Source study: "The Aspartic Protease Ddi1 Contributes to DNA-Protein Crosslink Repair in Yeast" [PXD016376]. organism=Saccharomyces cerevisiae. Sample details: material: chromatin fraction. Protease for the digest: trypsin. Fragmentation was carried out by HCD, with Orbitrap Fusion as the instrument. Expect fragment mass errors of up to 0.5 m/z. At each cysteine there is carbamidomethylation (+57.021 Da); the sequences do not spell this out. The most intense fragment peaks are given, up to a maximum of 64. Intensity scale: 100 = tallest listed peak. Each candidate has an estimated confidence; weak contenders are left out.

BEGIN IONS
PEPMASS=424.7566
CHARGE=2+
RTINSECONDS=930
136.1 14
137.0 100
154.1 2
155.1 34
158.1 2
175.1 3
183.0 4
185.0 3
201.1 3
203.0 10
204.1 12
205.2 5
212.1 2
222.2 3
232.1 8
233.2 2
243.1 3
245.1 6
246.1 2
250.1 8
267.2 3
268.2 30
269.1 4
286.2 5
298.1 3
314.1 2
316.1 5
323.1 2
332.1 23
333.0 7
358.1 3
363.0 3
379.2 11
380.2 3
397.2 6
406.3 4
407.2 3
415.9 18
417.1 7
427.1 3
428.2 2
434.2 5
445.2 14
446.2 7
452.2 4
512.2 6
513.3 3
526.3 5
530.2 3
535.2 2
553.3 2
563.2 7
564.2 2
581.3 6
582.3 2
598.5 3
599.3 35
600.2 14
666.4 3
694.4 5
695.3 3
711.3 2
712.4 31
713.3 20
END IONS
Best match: K(+8.01)LSDELK(+8.01), very strong, 99%
PTMs: a heavy SILAC label on K1 and a heavy SILAC label on K7; Theoretical neutral mass: 847.4986 Da; Matched intensity: 57%; Bond coverage: 6 of 6; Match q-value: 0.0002; From protein: Phospho-2-dehydro-3-deoxyheptonate aldolase, tyrosine-inhibited (ARO4, P32449); Residues: 93-99
What each peak is: 155.1 [y1 +K(+8.01)], 268.2 [y2 +L], 397.2 [y3 +E], 512.2 [y4 +D], 599.3 [y5 +S], 712.4 [y6 +L], 250.1 [b2 +K(+8.01)L], 452.2 [b4 +SD], 137.0 [y1-H2O], 379.2 [y3-H2O], 232.1 [b2-H2O], 434.2 [b4-H2O], 563.2 [b5-H2O], 222.2 [a2], 415.9 [p-H2O++], 600.2 [y5 isotope]